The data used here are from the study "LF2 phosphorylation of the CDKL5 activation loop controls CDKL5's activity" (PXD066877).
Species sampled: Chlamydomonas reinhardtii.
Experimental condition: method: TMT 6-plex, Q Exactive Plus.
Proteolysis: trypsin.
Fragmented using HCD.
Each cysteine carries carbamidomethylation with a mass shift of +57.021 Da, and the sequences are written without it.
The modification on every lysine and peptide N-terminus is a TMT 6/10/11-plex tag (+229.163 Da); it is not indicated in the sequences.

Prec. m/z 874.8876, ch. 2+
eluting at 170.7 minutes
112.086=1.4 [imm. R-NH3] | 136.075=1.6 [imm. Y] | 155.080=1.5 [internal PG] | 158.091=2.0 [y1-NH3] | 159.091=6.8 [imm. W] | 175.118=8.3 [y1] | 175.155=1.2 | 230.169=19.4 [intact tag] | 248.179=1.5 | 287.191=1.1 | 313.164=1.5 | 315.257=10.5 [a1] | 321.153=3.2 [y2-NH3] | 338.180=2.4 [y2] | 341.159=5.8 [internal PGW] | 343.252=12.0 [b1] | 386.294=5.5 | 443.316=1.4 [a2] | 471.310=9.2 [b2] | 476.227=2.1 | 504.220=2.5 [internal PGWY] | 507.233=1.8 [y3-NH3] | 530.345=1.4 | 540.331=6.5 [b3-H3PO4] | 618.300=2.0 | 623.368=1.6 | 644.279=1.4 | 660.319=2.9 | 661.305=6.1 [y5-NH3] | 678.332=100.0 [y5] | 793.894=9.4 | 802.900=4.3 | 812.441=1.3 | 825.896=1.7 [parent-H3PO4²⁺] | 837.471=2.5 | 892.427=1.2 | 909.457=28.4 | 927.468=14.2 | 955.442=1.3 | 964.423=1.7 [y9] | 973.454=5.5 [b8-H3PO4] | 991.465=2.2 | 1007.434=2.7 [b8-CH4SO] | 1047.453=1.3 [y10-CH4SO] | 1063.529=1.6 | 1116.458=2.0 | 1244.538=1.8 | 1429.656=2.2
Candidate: IQS[Phospho]M[Oxidation]GGGDPGWYR
Est. probability: 99%
Chemical formula: C70[13C]4H111N19[15N]O25PS
Calculated monoisotopic mass: 1747.7592 Da
Mass error: +0.8 ppm
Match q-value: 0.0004
From protein: Cilia- and flagella-associated protein 74 (CFAP74, D4P3R7)
Protein's organism: Chlamydomonas reinhardtii
Order taken from the database: S3-M4, G5-D8, P9-W11